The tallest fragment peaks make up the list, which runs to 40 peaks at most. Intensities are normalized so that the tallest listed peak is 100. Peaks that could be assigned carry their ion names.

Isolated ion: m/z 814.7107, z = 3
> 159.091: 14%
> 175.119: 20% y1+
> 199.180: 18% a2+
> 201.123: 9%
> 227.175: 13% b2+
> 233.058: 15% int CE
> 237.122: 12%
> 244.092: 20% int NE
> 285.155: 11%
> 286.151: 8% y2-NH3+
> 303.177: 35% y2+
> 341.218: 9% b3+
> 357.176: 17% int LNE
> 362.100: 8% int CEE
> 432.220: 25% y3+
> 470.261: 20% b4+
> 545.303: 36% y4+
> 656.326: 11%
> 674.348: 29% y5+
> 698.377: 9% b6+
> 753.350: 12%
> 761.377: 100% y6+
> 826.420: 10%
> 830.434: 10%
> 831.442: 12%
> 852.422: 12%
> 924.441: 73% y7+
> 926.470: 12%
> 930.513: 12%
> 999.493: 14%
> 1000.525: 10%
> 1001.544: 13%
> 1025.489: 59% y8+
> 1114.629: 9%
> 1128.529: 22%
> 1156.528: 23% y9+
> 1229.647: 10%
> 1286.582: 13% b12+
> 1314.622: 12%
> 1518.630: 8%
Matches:
* ILNEIDAGVCEEMTYSEIEQR (99%)
Mods: none
Elemental formula: C102H164N26O39S2
Explained intensity: 70%
Cleavages seen: 13 of 20
From protein: 6-phosphofructo-2-kinase/fructose-2,6-bisphosphatase 2 (Pfkfb2, Q9JJH5)

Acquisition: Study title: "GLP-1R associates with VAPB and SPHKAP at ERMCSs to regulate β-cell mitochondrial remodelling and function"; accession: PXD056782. The sample analysed here came from Rattus norvegicus. Recorded for this sample: material: beta cell line (insulinoma cells); extract: anti-FLAG co-immunoprecipitate, on-bead tryptic digest. The proteins underwent trypsin digestion. Fragmentation: HCD; instrument: Q Exactive.